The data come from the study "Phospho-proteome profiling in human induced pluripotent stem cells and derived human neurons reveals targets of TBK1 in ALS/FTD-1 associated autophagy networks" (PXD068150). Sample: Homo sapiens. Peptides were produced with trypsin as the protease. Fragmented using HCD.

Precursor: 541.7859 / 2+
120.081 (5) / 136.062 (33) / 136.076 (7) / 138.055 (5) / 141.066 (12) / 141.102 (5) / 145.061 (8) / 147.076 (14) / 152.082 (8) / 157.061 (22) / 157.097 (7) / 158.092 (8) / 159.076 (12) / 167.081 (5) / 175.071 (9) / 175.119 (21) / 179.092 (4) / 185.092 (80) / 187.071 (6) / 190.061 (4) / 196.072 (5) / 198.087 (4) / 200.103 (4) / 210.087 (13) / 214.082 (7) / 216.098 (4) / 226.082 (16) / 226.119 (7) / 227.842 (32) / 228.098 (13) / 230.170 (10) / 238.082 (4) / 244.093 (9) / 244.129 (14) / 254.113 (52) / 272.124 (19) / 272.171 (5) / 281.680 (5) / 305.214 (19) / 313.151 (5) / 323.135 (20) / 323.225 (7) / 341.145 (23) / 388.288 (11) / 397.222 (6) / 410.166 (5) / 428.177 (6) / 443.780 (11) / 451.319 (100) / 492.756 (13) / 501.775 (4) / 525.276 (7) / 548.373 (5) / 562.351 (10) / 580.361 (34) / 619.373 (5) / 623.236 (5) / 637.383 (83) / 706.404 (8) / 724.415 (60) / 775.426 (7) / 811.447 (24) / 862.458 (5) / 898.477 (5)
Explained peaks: y1 +K[TMTpro] 451.319; y2 +E 580.361; y3 +G 637.383; y4 +S 724.415; y5 +S 811.447; y6 +S 898.477; b2 +[Acetyl]-AA 185.092; b3 +S 272.124; y2-H2O 562.351; y3-H2O 619.373; y4-H2O 706.404; y5-H2O 2+ 397.222; b2-H2O 167.081; b3-H2O 254.113; b4-H2O 341.145; b5-H2O 428.177; a2 157.097; a3 244.129; int AS-H2O 141.066; int SG 145.061; int SS-CO 147.076; int SS-H2O 157.061; int AS 159.076; int SS 175.071; int GE 187.071; whole tag 305.214
Sequences that fit: {"[Acetyl]-AASSSGEK[TMTpro]": "99%"}
Monoisotopic mass: 1081.5576 Da | Error: -0.3 ppm | Matched intensity: 65% | Cleavages seen: 6 of 7 | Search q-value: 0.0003 | Order not shown by the fragments: A1-A2